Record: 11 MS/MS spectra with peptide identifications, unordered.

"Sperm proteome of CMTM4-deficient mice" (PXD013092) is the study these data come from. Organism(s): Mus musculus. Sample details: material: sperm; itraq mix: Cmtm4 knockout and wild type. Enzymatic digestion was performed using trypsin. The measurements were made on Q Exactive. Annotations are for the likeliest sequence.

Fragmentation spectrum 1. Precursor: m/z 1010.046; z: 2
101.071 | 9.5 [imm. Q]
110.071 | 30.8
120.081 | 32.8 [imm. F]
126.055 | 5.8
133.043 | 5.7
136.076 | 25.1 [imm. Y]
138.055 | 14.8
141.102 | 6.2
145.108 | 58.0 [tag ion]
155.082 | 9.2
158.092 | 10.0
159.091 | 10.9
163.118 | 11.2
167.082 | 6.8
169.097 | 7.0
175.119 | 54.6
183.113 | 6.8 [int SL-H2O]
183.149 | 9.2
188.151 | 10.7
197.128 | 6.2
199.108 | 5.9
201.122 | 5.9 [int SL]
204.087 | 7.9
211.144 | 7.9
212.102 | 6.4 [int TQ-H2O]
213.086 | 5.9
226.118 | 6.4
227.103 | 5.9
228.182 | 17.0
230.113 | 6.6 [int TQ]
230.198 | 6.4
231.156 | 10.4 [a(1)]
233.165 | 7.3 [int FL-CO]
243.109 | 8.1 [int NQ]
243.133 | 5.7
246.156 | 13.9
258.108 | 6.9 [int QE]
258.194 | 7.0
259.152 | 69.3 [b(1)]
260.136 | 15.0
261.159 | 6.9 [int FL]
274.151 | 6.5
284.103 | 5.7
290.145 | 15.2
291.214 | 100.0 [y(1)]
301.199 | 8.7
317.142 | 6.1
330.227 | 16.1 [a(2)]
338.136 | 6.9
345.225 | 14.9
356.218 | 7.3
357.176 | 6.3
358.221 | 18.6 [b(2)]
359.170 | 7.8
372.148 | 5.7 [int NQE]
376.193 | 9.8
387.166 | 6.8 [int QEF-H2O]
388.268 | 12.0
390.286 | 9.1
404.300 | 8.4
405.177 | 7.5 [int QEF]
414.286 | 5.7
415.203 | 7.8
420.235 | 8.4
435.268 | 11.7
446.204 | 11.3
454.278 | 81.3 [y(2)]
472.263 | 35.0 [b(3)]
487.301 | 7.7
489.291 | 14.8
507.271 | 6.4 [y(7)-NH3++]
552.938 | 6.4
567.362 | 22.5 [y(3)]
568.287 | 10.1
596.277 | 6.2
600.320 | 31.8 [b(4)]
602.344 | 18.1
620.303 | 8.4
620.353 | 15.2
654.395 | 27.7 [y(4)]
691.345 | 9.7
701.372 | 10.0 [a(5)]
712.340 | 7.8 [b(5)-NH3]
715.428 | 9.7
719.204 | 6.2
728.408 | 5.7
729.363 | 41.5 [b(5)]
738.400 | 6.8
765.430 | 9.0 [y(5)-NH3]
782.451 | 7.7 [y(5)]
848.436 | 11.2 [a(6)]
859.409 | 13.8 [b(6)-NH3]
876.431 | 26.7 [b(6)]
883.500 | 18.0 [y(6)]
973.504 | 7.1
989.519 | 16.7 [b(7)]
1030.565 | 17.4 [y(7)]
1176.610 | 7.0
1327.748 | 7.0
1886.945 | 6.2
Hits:
  [iTRAQ4plex]-NVNQEFLFTQSLYK[iTRAQ4plex] (prob. 99%)
Chemical formula: C88[13C]6H143N21[15N]2O26
Intensity explained: 56%

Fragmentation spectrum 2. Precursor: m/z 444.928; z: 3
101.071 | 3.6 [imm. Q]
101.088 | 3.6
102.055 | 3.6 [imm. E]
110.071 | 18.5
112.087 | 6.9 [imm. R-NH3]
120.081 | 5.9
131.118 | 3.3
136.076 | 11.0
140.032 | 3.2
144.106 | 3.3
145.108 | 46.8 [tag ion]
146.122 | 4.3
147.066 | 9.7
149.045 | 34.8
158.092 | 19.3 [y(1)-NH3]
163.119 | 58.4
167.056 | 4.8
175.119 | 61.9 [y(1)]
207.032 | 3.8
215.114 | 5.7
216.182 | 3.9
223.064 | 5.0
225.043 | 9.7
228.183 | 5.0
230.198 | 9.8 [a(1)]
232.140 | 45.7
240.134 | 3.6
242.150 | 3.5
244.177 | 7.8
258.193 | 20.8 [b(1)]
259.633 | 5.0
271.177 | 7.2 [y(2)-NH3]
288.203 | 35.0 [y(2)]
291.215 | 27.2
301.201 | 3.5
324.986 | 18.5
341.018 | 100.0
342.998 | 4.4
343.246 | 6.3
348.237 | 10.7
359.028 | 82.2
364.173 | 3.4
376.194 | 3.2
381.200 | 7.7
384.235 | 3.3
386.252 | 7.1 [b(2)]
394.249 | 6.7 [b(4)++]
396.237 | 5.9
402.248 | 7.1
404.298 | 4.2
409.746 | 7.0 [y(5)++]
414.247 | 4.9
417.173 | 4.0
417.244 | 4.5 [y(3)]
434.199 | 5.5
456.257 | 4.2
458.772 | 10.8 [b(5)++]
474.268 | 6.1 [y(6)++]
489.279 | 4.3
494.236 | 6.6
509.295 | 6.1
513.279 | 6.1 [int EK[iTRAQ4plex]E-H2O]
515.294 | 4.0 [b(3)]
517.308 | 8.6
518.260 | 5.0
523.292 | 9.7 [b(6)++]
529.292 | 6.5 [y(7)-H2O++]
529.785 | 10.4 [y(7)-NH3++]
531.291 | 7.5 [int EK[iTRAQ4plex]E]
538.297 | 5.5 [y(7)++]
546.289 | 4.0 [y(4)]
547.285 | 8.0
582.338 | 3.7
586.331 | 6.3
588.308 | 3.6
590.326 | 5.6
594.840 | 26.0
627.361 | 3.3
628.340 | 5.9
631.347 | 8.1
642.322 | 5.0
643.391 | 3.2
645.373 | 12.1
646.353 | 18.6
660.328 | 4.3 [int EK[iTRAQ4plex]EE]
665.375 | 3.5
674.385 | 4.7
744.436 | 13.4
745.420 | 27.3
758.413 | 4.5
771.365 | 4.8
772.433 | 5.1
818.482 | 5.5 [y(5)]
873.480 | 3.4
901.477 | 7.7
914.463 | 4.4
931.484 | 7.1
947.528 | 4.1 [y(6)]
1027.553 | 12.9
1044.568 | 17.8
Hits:
  [iTRAQ4plex]-LQEK[iTRAQ4plex]EELR (prob. 99%)
Chemical formula: C52[13C]6H101N15[15N]2O18
Intensity explained: 28%

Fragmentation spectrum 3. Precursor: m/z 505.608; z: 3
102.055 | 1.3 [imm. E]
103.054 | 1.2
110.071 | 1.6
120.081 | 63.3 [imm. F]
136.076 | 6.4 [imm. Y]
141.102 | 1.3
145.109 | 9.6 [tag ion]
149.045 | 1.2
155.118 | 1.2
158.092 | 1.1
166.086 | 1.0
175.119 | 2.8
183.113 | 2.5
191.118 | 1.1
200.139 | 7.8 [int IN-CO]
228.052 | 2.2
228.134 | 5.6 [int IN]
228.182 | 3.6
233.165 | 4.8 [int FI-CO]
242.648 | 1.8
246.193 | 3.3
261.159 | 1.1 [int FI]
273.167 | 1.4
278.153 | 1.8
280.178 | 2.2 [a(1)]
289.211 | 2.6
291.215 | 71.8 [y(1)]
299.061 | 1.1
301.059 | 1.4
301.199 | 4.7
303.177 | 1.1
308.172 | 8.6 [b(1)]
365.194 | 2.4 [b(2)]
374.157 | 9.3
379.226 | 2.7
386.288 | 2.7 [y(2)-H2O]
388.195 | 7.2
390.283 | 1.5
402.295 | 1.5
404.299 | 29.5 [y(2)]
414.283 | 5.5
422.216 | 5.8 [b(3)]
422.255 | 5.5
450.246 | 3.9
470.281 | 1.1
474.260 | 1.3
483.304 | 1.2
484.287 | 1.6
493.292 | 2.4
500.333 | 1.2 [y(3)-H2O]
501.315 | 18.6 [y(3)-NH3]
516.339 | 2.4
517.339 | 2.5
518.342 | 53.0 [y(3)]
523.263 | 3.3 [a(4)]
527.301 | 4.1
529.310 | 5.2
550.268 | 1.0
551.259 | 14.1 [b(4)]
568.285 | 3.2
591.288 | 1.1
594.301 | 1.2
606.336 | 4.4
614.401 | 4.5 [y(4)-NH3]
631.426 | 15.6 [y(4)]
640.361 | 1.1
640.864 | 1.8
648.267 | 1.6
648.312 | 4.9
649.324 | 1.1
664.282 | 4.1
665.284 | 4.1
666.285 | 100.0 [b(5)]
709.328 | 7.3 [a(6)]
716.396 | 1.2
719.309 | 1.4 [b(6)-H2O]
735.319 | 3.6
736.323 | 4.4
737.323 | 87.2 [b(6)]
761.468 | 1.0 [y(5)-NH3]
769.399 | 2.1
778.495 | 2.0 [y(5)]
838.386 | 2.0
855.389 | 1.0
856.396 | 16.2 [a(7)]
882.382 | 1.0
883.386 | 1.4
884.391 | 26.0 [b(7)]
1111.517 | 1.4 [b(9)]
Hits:
  [iTRAQ4plex]-YGGEDAFINIK[iTRAQ4plex] (prob. 99%)
Chemical formula: C64[13C]6H107N15[15N]2O20
Intensity explained: 80%

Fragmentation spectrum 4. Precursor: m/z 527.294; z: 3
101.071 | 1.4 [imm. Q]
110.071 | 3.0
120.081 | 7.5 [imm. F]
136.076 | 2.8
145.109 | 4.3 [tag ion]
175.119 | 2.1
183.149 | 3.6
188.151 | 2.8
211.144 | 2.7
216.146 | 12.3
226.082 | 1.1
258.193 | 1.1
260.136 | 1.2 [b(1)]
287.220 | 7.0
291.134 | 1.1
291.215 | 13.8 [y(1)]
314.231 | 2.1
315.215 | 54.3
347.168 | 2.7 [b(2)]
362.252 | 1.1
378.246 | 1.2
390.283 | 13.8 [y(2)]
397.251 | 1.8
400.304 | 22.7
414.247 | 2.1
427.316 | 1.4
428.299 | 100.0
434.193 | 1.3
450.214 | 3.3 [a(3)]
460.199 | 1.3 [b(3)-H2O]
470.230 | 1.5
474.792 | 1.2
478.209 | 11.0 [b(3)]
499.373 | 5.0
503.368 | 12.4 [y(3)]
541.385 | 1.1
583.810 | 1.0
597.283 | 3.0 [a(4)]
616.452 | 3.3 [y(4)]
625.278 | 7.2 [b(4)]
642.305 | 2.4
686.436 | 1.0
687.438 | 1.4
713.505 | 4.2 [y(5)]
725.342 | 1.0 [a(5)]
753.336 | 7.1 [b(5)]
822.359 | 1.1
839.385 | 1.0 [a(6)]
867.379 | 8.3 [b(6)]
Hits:
  [iTRAQ4plex]-DSMFQNPLIVK[iTRAQ4plex] (prob. 99%)
Chemical formula: C66[13C]6H118N16[15N]2O19S
Intensity explained: 31%

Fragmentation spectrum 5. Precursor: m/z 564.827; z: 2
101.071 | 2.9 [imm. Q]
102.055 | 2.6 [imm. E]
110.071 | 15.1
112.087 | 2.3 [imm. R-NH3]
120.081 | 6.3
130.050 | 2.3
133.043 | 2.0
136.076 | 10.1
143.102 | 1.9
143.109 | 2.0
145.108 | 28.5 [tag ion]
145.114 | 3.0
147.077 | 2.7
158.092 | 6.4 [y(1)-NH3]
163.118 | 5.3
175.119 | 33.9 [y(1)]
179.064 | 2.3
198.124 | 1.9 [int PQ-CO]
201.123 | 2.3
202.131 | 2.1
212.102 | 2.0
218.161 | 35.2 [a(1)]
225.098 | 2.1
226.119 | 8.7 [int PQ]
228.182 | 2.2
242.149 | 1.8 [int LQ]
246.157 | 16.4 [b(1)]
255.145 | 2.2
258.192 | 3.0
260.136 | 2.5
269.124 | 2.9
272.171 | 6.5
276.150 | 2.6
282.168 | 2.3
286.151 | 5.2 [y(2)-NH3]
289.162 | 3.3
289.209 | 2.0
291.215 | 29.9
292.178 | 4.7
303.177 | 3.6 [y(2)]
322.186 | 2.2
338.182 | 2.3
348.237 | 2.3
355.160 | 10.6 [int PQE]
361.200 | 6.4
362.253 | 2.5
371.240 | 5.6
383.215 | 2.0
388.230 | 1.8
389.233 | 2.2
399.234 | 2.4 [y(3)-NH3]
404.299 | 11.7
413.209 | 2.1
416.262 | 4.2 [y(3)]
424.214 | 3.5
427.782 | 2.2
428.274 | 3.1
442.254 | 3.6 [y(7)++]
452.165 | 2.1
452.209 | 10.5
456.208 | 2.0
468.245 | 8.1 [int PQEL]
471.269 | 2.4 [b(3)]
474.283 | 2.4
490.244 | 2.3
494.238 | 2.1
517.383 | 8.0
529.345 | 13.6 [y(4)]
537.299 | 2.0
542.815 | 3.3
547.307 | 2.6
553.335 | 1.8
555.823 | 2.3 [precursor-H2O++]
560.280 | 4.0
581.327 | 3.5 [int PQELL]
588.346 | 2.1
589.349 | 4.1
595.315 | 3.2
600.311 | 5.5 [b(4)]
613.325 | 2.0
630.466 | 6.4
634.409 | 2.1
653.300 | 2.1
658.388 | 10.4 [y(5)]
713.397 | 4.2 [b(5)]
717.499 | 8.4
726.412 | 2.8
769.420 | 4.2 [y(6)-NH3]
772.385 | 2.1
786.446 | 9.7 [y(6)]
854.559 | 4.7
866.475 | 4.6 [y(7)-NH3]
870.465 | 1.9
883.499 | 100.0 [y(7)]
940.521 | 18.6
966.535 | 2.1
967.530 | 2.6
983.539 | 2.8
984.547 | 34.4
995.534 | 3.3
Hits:
  [iTRAQ4plex]-TPQELLQR (prob. 99%)
Chemical formula: C46[13C]3H85N14[15N]O15
Intensity explained: 51%

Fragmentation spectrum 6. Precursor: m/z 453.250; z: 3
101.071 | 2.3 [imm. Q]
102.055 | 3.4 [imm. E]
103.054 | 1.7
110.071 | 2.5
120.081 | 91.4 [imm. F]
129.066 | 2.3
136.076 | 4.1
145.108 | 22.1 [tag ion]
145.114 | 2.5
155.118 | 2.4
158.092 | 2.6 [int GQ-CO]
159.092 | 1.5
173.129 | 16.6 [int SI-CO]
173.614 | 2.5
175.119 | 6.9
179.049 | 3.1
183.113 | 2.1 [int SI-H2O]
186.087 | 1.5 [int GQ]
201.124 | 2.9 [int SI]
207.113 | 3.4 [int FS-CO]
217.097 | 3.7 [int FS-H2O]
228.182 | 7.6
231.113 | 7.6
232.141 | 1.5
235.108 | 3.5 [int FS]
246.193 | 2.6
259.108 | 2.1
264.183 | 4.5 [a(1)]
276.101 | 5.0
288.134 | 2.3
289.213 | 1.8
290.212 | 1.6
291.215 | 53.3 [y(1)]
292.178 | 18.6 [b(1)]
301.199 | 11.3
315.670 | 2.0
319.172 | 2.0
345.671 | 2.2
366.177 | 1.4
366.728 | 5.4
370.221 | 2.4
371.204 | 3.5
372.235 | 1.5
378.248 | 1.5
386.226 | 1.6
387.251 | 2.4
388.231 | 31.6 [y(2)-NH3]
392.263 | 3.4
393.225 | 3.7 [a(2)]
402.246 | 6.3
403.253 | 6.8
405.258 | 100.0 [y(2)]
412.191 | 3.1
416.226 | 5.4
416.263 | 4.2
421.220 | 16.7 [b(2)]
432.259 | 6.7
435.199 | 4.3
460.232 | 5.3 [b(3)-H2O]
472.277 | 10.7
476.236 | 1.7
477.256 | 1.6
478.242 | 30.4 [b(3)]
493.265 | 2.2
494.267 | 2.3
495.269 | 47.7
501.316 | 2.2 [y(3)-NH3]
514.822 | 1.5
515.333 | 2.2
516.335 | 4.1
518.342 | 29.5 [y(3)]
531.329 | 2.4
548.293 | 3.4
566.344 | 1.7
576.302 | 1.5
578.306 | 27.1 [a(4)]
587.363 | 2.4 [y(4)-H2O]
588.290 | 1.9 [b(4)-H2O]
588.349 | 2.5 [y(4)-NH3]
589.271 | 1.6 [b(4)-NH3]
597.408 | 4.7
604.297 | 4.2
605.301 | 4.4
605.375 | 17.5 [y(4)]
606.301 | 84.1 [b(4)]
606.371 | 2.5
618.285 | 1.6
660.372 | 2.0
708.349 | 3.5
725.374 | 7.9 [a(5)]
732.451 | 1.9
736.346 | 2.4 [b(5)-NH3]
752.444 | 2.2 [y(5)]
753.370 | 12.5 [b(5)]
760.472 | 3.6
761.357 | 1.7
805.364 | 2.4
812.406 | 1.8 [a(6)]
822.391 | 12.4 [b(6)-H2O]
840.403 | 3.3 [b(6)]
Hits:
  [iTRAQ4plex]-FEGQFSINK[iTRAQ4plex] (prob. 99%)
Chemical formula: C57[13C]6H96N14[15N]2O17
Intensity explained: 71%

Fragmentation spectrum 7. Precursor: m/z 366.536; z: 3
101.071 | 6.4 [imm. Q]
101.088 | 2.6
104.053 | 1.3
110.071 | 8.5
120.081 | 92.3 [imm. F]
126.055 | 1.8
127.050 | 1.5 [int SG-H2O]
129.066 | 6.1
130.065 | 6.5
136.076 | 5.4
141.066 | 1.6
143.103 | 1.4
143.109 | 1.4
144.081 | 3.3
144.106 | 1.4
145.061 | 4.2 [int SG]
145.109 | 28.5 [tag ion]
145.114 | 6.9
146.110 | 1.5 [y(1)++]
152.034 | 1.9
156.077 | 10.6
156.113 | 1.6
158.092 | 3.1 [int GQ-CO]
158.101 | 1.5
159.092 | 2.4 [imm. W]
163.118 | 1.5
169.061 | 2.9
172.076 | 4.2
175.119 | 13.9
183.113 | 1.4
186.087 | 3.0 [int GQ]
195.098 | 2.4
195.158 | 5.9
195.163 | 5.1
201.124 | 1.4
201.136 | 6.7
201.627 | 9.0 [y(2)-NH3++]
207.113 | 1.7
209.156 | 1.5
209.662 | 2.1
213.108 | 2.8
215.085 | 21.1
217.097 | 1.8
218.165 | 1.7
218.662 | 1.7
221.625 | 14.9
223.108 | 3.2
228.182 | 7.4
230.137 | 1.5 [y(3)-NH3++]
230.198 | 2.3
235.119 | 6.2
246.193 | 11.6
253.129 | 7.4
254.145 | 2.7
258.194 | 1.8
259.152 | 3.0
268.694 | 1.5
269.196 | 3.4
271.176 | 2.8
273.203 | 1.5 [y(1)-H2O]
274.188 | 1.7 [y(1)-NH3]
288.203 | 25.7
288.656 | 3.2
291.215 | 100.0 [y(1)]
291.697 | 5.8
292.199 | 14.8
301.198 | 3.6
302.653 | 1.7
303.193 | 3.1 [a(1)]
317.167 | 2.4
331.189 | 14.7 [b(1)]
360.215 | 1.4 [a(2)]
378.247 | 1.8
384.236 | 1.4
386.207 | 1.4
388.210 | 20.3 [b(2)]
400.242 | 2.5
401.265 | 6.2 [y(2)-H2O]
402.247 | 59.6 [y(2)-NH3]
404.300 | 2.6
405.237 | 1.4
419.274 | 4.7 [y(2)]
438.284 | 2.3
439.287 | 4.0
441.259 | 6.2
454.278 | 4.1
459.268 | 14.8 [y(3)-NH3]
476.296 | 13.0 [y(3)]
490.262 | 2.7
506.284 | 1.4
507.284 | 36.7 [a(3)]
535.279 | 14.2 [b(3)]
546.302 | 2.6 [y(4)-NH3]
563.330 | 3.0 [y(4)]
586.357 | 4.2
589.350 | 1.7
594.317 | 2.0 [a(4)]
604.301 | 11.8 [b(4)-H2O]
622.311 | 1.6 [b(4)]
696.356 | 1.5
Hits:
  [iTRAQ4plex]-WGFSGQK[iTRAQ4plex] (prob. 99%)
Chemical formula: C46[13C]6H76N12[15N]2O12
Intensity explained: 60%

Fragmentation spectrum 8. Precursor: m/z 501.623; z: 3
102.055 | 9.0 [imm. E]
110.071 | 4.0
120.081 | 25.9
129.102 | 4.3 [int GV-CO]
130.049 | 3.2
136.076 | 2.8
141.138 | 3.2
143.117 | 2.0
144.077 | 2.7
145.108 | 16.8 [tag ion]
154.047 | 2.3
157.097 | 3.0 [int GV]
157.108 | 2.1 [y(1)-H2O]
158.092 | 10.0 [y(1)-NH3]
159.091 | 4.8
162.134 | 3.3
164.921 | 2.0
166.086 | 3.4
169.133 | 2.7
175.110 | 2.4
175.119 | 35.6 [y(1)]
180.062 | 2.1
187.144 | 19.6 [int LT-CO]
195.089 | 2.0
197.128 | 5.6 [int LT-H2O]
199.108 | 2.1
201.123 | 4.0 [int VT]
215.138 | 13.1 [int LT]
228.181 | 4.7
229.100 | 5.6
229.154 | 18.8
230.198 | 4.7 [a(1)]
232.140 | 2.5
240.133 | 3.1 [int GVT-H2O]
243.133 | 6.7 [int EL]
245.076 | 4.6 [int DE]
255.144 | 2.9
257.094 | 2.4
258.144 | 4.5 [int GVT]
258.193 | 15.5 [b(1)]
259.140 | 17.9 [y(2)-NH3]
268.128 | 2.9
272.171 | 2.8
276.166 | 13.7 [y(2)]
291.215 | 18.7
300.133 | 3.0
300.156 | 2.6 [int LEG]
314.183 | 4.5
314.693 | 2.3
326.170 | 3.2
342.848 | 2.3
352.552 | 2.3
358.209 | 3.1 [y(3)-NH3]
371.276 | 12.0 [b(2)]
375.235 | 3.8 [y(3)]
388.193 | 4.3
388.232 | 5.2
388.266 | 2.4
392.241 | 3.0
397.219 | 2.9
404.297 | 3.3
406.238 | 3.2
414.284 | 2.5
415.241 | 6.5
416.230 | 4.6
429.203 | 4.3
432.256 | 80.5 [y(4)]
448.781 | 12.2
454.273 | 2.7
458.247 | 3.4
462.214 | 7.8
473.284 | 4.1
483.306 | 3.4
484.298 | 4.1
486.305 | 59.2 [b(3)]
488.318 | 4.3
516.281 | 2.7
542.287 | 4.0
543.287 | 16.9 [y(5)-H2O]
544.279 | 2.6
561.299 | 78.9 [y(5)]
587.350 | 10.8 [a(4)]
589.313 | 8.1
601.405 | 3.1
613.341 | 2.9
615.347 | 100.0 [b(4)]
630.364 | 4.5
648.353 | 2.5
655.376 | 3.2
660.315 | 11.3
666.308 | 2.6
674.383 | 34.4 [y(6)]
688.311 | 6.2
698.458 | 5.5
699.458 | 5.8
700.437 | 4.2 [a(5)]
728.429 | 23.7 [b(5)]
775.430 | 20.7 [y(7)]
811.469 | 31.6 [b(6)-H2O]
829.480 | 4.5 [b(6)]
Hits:
  [iTRAQ4plex]-LLDELTLEGVTR (prob. 99%)
Chemical formula: C63[13C]3H115N16[15N]O22
Intensity explained: 69%

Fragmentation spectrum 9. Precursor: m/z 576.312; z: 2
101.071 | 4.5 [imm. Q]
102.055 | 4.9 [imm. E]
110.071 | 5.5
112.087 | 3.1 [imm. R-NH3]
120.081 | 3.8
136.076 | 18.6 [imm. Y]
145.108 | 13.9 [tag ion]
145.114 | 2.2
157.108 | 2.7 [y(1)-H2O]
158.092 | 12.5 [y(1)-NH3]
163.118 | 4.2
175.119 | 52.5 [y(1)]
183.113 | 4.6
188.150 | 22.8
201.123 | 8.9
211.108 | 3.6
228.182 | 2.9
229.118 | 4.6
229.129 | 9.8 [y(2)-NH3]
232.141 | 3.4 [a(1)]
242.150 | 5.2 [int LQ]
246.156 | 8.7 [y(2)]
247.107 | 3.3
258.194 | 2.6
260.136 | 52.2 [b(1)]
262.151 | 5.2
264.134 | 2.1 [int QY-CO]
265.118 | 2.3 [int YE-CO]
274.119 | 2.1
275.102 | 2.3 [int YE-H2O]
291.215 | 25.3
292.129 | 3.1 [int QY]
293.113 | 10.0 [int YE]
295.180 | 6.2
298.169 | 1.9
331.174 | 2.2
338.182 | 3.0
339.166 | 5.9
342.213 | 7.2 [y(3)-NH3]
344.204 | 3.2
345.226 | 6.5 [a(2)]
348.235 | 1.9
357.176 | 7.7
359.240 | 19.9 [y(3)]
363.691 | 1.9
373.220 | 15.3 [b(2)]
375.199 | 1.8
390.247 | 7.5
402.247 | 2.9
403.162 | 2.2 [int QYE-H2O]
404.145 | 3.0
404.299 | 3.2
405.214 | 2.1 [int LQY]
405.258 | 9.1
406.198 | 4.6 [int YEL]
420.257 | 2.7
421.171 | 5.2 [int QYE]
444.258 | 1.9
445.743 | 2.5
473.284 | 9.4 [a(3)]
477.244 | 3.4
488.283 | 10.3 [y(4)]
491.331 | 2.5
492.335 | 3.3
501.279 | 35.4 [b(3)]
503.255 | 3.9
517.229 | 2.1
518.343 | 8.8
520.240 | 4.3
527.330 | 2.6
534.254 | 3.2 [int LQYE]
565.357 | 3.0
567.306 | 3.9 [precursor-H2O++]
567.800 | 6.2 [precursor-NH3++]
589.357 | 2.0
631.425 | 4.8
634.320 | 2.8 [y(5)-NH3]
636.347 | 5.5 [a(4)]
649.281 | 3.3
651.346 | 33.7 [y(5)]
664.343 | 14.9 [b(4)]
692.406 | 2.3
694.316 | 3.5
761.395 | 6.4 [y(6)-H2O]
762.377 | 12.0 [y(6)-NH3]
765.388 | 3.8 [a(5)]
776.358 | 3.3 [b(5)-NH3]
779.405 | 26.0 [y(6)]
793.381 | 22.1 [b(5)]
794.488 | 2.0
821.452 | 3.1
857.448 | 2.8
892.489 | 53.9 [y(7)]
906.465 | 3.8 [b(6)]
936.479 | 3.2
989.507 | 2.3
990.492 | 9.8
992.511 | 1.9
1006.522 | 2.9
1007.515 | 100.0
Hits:
  [iTRAQ4plex]-DLQYELAR (prob. 99%)
Chemical formula: C48[13C]3H82N13[15N]O16
Intensity explained: 60%

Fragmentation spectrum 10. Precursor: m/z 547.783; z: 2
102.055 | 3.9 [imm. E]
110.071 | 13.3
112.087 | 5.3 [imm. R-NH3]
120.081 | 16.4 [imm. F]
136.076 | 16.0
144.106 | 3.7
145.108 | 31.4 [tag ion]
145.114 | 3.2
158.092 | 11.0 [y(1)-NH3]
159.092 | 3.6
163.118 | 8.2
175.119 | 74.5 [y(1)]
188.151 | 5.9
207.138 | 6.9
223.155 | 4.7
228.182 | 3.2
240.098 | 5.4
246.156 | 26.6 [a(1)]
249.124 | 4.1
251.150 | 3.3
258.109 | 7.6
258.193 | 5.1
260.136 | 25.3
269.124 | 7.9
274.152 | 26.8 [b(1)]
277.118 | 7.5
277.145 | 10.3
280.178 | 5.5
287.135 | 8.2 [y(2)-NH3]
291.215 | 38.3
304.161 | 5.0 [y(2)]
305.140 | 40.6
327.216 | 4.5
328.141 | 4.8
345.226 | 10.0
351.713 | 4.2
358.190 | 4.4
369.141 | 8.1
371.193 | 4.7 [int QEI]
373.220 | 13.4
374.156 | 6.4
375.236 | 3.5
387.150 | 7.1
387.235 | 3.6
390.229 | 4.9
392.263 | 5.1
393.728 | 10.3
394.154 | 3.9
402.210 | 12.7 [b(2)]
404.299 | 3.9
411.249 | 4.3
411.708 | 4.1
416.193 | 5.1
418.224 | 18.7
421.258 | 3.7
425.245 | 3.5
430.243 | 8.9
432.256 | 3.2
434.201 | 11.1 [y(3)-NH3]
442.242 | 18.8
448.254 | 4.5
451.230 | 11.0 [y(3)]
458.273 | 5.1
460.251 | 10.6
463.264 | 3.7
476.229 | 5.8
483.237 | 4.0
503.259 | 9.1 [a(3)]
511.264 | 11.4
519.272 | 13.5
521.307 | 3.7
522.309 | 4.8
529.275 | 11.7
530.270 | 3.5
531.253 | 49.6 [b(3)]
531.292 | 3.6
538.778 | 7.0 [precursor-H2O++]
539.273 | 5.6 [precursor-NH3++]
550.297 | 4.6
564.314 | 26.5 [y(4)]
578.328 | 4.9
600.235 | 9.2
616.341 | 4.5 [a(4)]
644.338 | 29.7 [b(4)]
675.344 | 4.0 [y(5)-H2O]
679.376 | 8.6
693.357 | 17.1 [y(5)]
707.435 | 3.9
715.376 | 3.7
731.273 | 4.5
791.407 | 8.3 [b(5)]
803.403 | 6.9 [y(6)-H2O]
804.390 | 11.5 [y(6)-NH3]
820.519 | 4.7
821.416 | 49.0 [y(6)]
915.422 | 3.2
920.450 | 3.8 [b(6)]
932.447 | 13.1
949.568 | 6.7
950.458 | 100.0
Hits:
  [iTRAQ4plex]-EQEIFER (prob. 99%)
Chemical formula: C45[13C]3H75N12[15N]O16
Intensity explained: 42%

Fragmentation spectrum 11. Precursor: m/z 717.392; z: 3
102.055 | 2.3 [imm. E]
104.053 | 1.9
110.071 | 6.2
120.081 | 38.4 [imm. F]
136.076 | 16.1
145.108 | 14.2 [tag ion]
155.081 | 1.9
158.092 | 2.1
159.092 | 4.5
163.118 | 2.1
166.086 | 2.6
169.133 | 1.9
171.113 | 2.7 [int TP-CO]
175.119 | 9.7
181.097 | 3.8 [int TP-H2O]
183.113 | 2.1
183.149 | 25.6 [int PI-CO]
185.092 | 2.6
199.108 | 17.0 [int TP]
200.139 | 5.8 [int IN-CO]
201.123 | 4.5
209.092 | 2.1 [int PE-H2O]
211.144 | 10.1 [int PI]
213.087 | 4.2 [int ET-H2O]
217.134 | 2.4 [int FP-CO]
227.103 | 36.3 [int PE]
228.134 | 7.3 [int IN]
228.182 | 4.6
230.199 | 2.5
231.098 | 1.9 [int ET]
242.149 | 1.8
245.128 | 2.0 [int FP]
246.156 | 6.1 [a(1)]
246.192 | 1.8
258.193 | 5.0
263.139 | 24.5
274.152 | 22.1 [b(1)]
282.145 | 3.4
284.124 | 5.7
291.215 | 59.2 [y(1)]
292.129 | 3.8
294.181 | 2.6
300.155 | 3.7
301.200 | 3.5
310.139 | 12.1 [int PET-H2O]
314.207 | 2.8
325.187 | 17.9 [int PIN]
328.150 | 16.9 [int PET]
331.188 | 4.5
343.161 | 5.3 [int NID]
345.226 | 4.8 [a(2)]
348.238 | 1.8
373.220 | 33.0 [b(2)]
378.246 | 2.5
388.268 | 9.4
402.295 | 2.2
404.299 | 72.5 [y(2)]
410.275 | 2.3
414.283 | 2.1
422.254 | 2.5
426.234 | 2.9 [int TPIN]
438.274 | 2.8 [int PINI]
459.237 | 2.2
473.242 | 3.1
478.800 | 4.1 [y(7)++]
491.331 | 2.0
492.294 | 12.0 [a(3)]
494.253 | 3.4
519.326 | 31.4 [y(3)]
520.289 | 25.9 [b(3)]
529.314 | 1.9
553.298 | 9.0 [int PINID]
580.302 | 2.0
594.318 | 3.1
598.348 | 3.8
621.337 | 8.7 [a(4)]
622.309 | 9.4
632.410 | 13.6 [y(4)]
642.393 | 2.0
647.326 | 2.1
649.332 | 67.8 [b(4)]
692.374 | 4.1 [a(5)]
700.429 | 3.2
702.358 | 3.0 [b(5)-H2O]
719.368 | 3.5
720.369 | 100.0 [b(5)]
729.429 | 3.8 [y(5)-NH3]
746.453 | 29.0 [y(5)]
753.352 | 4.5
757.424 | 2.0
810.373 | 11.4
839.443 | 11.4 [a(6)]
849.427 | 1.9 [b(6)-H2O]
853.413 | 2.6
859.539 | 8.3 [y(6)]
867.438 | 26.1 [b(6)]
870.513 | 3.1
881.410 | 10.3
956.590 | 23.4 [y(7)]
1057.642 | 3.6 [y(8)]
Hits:
  [iTRAQ4plex]-EVFEAFPETPINIDIK[iTRAQ4plex] (prob. 99%)
Chemical formula: C95[13C]6H156N20[15N]2O29
Intensity explained: 78%